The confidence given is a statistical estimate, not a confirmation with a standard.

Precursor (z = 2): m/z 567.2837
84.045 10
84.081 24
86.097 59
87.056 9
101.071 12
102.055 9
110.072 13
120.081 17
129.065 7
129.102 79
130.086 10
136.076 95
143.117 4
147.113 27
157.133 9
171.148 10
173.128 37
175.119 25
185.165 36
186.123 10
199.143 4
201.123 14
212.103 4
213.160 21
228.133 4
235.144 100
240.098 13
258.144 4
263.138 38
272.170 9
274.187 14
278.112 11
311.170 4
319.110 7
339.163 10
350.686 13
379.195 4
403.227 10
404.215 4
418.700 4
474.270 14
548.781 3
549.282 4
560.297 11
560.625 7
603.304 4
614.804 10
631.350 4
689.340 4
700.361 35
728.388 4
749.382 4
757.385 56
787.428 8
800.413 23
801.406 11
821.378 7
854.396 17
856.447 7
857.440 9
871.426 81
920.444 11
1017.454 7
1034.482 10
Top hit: VYNGPEAEVR
Posterior probability: 0.99
PTMs: none | Theoretical neutral mass: 1132.5513 Da | Precursor error: +1.4 ppm | Matched intensity: 49% | Cleavages seen: 9 of 9 | Observed mass: 1132.553 Da | Order not shown by the fragments: none
Interpreted peaks: 175.119 [y1] | 274.187 [y2] | 403.227 [y3] | 474.270 [y4] | 603.304 [y5] | 700.361 [y6] | 350.686 [y6++] | 757.385 [y7] | 379.195 [y7++] | 871.426 [y8] | 1034.482 [y9] | 263.138 [b2] | 854.396 [y8-NH3] | 1017.454 [y9-NH3] | 235.144 [a2] | 278.112 [int. YN] | 84.045 [Imm-E-H2O] | 87.056 [Imm-N] | 102.055 [Imm-E] | 136.076 [Imm-Y]

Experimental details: The proteins underwent trypsin digestion.